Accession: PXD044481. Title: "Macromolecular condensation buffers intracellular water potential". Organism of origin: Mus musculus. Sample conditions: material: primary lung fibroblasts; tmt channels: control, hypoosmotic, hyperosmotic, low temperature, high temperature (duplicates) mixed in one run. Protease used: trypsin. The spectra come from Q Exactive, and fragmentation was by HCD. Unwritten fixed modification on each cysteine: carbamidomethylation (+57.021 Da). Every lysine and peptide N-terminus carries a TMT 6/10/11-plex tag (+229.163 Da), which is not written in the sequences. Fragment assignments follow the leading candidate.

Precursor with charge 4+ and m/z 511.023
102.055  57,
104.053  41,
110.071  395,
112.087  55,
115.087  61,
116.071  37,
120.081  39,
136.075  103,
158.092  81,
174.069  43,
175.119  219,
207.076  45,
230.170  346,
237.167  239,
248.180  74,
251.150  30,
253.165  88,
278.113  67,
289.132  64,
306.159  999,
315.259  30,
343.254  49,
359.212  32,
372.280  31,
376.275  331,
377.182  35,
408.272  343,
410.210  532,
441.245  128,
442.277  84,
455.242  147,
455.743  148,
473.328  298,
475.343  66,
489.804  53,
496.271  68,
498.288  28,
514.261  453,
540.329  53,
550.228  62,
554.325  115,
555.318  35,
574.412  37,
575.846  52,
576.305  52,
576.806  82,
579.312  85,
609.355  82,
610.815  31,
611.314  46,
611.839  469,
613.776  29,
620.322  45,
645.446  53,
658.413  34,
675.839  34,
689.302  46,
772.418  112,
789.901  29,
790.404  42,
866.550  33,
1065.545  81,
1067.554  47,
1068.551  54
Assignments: 175.119 is y(1), 306.159 is y(2), 550.228 is y(4), 410.210 is y(6)^2, 613.776 is y(9)^2, 343.254 is b(1), 408.272 is b(3)^2, 489.804 is b(4)^2, 554.325 is b(5)^2, 611.839 is b(6)^2, 579.312 is b(10)^3, 158.092 is y(1)-NH3, 289.132 is y(2)-NH3, 689.302 is y(5)-NH3, 315.259 is a(1), 514.261 is int. EDLR, 102.055 is immonium E, 104.053 is immonium M, 112.087 is immonium R-NH3, 136.075 is immonium Y, 230.170 is whole tag
Peptide call: LKDYEDLREDMR
Confidence: secure, 99%
Close rivals: none
Elemental formula: C82[13C]8H147N21[15N]2O28S
Residues the ladder does not order: K2-D3, L7-R8, E9-D10